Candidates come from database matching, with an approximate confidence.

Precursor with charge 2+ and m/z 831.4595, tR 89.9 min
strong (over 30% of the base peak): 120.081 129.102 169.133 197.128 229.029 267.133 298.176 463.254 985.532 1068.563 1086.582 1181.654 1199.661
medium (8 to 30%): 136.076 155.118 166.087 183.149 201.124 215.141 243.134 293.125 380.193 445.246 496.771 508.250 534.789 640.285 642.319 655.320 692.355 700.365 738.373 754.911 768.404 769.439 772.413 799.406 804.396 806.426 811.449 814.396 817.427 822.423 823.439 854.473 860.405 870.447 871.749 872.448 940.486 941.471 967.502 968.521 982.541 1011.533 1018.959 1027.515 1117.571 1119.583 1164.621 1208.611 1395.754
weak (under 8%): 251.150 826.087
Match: KLATQSNEITIPVTF
Confidence: fairly high, 90%
Other contenders: n/a
Mods: none
Molecular formula: C75H124N18O24
Calculated monoisotopic mass: 1660.9036 Da
Explained intensity: 57%
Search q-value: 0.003
Neutral mass: 1660.904 Da
Termini: one end was not made by the enzyme
Residues the ladder does not order: K1-E8, P12-V13
Identified fragments:
  166.087 y1 +F
  267.133 y2 +T
  463.254 y4 +PV
  872.448 b8
  985.532 b9 +I
  1086.582 b10 +T
  1199.661 b11 +I
  445.246 y4-H2O
  1068.563 b10-H2O
  534.789 b10-H2O 2+
  1181.654 b11-H2O
  169.133 PV-CO internal
  197.128 PV internal
  201.124 VT internal
  215.141 IT internal
  243.134 EI internal
  298.176 PVT internal
  120.081 imm. F

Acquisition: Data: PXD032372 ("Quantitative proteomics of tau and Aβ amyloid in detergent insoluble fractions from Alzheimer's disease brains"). Sample origin: Homo sapiens. Sample details: material: frontal cortex; clinical group: Alzheimer's disease. Digestion protease: Lys-N. Instrument and fragmentation method: Orbitrap Eclipse, HCD.